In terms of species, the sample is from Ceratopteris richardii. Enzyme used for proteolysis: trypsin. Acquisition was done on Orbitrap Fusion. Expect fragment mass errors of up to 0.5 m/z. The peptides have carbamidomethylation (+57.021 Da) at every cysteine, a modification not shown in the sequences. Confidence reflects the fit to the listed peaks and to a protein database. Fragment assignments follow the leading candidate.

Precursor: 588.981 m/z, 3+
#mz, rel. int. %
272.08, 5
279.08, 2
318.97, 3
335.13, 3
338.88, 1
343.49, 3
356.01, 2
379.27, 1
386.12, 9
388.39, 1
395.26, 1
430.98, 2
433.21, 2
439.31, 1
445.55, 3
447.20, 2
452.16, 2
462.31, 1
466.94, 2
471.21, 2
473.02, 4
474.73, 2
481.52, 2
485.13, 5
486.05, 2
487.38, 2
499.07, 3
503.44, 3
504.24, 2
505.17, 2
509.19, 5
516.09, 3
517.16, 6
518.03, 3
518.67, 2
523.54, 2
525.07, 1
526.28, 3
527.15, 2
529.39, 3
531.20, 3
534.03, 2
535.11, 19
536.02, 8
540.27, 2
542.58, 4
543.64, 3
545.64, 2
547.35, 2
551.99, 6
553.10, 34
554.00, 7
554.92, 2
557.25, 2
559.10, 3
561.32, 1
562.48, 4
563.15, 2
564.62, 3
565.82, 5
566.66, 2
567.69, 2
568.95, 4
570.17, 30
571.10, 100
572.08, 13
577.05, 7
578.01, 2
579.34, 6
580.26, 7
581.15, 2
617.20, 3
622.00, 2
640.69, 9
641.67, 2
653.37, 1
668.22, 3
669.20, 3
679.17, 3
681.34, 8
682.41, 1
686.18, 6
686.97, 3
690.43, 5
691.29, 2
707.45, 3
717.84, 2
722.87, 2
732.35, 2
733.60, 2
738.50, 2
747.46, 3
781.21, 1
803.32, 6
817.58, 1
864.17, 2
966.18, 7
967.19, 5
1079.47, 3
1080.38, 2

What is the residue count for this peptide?
16 residues long.

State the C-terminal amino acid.
R, arginine.

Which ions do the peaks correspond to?
m/z 272.08: y2
m/z 386.12: y3
m/z 485.13: y4
m/z 686.18: y6
m/z 517.16: y9^2+
m/z 617.20: b6
m/z 732.35: b7
m/z 803.32: b8
m/z 1079.47: b10
m/z 640.69: b12^2+
m/z 668.22: y6-H2O
m/z 681.34: b13-H2O^2+
m/z 486.05: y4 isotope
m/z 1080.38: b10 isotope

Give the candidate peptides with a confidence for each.
LGYGLLDAYLNSVNPR
Conf.: almost certain, 99%
Next best: none